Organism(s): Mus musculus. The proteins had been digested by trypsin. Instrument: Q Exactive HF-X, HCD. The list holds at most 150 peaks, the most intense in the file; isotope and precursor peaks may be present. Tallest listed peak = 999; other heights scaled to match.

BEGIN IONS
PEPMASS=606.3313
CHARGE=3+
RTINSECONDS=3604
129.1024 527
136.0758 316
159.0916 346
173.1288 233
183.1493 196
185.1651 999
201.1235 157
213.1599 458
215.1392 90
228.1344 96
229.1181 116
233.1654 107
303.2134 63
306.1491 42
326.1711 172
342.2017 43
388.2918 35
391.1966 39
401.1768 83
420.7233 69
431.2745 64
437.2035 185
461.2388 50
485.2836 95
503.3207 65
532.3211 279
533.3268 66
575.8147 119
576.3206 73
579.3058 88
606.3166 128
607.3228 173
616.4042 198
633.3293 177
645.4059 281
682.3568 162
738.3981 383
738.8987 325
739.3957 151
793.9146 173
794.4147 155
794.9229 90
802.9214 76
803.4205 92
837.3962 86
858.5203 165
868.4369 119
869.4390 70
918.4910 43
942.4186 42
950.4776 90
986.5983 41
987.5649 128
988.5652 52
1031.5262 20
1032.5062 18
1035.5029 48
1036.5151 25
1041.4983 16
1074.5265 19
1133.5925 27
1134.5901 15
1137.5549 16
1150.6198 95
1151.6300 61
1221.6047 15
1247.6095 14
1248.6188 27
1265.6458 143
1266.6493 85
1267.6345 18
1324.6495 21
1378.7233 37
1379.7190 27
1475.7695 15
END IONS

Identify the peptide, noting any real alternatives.
LVEPLDYENVITQRK
Match probability: 99%

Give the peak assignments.
y1-H2O (129.10); imm. Y (136.08); a2 (185.17); VE-CO internal (201.12); b2 (213.16); IT internal (215.14); VE internal (229.12); y2 (303.21); VEP internal (326.17); b3 (342.20); y3 (431.27); y8-H2O++ (485.28); y4 (532.32); y4 13C (533.33); y9++ (575.81); y9++ 13C (576.32); y10++ (633.33); y5 (645.41); y12++ (738.40); y12++ 13C (738.90); y12++ 13C2 (739.40); y13-H2O++ (793.91); y13-H2O++ 13C (794.41); y13-H2O++ 13C2 (794.92); y13++ (802.92); y13++ 13C (803.42); y7 (858.52); y8 (987.56); y8 13C (988.57); y9-NH3 (1133.59); y9-NH3 13C (1134.59); y9 (1150.62); y9 13C (1151.63); y10-NH3 (1248.62); y10 (1265.65); y10 13C (1266.65); b11-H2O (1267.63); y11 (1378.72); y11 13C (1379.72); y12 (1475.77)

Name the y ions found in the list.
y2, y3, y4, y5, y7, y8, y9, y10, y11, y12 and y13.

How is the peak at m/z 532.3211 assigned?
m/z 532.3211 is identified as y4, representing the last 4 residues (TQRK), charge 1+.

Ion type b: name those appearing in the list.
b2 and b3.

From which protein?
Dedicator of cytokinesis protein 11 (Dock11, A2AF47), residues 39 to 53.